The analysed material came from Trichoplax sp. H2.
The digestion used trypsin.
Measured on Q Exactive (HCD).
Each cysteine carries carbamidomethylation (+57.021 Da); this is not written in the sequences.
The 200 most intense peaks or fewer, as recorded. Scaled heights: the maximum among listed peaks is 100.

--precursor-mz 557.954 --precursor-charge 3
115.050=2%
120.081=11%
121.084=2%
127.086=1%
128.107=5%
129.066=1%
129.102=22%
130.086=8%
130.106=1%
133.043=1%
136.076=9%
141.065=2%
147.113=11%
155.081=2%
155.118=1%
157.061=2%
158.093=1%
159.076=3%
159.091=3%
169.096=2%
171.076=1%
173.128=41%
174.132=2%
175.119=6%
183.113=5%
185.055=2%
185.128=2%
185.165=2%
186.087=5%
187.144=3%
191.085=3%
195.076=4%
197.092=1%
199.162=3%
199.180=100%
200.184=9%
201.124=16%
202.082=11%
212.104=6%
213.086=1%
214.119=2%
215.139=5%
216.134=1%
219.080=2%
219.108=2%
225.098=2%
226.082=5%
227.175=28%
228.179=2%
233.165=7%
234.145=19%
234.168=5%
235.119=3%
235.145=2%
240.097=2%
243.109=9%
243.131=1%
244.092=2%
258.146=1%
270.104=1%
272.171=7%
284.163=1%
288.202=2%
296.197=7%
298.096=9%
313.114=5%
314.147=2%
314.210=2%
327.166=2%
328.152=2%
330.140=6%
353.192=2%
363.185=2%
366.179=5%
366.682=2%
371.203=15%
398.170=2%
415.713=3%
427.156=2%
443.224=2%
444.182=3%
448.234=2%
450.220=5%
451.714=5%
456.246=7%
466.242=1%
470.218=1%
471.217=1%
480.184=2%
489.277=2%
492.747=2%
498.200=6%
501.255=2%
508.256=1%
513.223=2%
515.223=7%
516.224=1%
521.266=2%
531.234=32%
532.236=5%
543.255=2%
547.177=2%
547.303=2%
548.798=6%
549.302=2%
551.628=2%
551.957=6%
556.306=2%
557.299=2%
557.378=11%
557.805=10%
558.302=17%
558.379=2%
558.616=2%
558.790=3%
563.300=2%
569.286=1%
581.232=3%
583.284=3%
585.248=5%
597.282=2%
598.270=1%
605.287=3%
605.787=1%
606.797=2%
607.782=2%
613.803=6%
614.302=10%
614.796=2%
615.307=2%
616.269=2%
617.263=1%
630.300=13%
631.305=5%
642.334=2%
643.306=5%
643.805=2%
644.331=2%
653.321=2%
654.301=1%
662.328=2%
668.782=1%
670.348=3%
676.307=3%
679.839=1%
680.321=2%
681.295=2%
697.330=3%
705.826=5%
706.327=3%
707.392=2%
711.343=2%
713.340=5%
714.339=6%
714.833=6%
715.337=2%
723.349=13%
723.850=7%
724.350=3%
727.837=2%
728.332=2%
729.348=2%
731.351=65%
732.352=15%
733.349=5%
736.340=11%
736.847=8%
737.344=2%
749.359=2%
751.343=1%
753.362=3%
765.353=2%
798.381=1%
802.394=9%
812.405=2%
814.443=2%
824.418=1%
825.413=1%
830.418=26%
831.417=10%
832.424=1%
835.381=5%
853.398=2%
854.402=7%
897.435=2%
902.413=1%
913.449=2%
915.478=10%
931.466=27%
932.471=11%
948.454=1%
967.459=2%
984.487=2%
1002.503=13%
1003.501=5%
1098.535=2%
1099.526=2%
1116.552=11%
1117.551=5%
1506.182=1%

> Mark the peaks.
147.113: y1
234.145: y2
371.203: y3
531.234: y4
630.300: y5
731.351: y6
366.179: y6^2
830.418: y7
415.713: y7^2
931.466: y8
1002.503: y9
1116.552: y10
723.349: y13^2
227.175: b2
314.210: b3
556.306: b5
670.348: b6
129.102: y1-H2O
130.086: y1-NH3
216.134: y2-H2O
353.192: y3-H2O
513.223: y4-H2O
713.340: y6-H2O
812.405: y7-H2O
913.449: y8-H2O
984.487: y9-H2O
492.747: y9-H2O^2
1098.535: y10-H2O
1099.526: y10-NH3
613.803: y11-H2O^2
714.339: y13-H2O^2
296.197: b3-H2O
653.321: b6-NH3
824.418: b8-H2O
711.343: b13-NH3^2
199.180: a2
158.093: int. NA-CO
173.128: int. LS-CO
183.113: int. LS-H2O
186.087: int. NA
201.124: int. LS
202.082: int. SN
225.098: int. HS
243.109: int. NQ
270.104: int. CH-CO
298.096: int. CH
314.147: int. QNA
330.140: int. SNQ
443.224: int. LSNQ
444.182: int. SNQN
133.043: C(cam) immonium
130.106: y1-H2O 13C
174.132: int. LS-CO 13C
200.184: a2 13C
228.179: b2 13C
235.145: y2 13C
366.682: y6^2 13C
532.236: y4 13C
631.305: y5 13C
723.850: y13^2 13C
724.350: y13^2 13C2
732.352: y6 13C
733.349: y6 13C2
831.417: y7 13C
832.424: y7 13C2
932.471: y8 13C
1003.501: y9 13C
1117.551: y10 13C

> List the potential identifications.
LLSNQNATVTVCHSK - 0.99